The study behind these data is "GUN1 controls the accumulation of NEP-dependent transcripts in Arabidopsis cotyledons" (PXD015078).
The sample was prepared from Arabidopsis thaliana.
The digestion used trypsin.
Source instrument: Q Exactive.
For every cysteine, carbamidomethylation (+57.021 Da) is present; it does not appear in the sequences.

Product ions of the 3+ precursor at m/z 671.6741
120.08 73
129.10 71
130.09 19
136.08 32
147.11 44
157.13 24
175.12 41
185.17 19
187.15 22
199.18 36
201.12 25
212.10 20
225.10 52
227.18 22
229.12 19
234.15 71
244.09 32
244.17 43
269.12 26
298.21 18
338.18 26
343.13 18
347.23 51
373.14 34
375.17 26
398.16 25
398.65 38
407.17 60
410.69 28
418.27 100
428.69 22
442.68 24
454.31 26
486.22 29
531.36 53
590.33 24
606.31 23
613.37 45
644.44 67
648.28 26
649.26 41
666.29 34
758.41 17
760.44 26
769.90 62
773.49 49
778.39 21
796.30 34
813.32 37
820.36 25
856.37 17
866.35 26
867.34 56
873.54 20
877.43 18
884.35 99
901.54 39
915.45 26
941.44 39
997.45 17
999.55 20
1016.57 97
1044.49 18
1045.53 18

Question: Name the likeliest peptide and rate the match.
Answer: QDHGLDM(+15.99)ALDQELIALSK (99%)

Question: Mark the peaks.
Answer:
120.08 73 ?
129.10 71 y1-H2O
130.09 19 y1-NH3
136.08 32 ?
147.11 44 y1
157.13 24 ?
175.12 41 ?
185.17 19 ?
187.15 22 ?
199.18 36 internal-LI-CO
201.12 25 y4-NH3²⁺
212.10 20 ?
225.10 52 ?
227.18 22 internal-LI
229.12 19 internal-LD
234.15 71 y2
244.09 32 b2
244.17 43 ?
269.12 26 ?
298.21 18 internal-LIA
338.18 26 ?
343.13 18 ?
347.23 51 y3
373.14 34 internal-DQE
375.17 26 ?
398.16 25 b7-H2O²⁺
398.65 38 b7-NH3²⁺
407.17 60 b7²⁺
410.69 28 ?
418.27 100 y4
428.69 22 ?
442.68 24 b8²⁺
454.31 26 ?
486.22 29 internal-LDQE
531.36 53 y5
590.33 24 ?
606.31 23 ?
613.37 45 ?
644.44 67 y6
648.28 26 b6-H2O
649.26 41 b6-NH3
666.29 34 b6
758.41 17 ?
760.44 26 ?
769.90 62 ?
773.49 49 y7
778.39 21 ?
796.30 34 b7-NH3
813.32 37 b7
820.36 25 b8-CH4SO
856.37 17 a8
866.35 26 b8-H2O
867.34 56 b8-NH3
873.54 20 ?
877.43 18 ?
884.35 99 b8
901.54 39 y8
915.45 26 ?
941.44 39 ?
997.45 17 b9
999.55 20 y9-NH3
1016.57 97 y9
1044.49 18 ?
1045.53 18 ?

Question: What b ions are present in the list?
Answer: b2, b6, b7, b8 and b9.

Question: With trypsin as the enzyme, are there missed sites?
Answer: No missed cleavages.

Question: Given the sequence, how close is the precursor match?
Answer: Theory gives m/z 671.6701; the error is then +6.0 ppm.

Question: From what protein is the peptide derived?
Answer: Glutamate synthase 1 [NADH], chloroplastic (GLT1, Q9LV03), residues 1370 to 1387; number of other genes with the same peptide: 3.